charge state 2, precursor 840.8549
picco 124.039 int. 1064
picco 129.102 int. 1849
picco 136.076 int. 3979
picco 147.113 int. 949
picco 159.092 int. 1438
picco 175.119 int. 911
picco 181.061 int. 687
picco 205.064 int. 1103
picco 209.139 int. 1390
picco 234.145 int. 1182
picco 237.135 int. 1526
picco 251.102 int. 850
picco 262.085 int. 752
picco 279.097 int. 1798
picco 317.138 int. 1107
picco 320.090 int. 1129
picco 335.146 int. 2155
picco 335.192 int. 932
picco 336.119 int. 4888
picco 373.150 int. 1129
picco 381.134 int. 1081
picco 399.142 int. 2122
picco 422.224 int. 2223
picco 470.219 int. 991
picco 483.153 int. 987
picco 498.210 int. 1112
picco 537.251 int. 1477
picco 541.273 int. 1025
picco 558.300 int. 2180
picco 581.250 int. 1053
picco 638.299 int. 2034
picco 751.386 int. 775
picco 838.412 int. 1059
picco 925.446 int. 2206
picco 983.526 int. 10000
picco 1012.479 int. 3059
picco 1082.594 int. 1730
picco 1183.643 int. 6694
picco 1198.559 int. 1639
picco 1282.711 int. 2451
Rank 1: YDGM(+15.99)WSSSLTDSTSK, 99%
PTMs: oxidation on M4 | Intensity explained: 46% | Bonds covered: 13 of 14 | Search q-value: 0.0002 | From protein: phosphoenolpyruvate mutase (TDE_1413, Q73MU4) | Position in protein: 187-201 | Precursor neutral mass: 1679.695 Da | Order taken from the database: Y1-D2
Interpreted peaks: {"147.11": "y1 +K", "234.15": "y2 +S", "335.19": "y3 +T", "422.22": "y4 +S", "537.25": "y5 +D", "638.30": "y6 +T", "751.39": "y7 +L", "838.41": "y8 +S", "925.45": "y9 +S", "1012.48": "y10 +S", "1198.56": "y11 +W", "279.10": "b2 +YD", "336.12": "b3 +G", "483.15": "b4 +M(+15.99)", "129.10": "y1-H2O", "251.10": "a2", "205.06": "GM(+15.99) internal", "320.09": "DGM(+15.99) internal", "136.08": "immonium Y", "159.09": "immonium W"}

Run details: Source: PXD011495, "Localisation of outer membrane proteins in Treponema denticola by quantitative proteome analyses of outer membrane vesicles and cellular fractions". Sample source (organism): Treponema denticola ATCC 35405. Proteolysis was carried out with trypsin. Instrument | Q Exactive.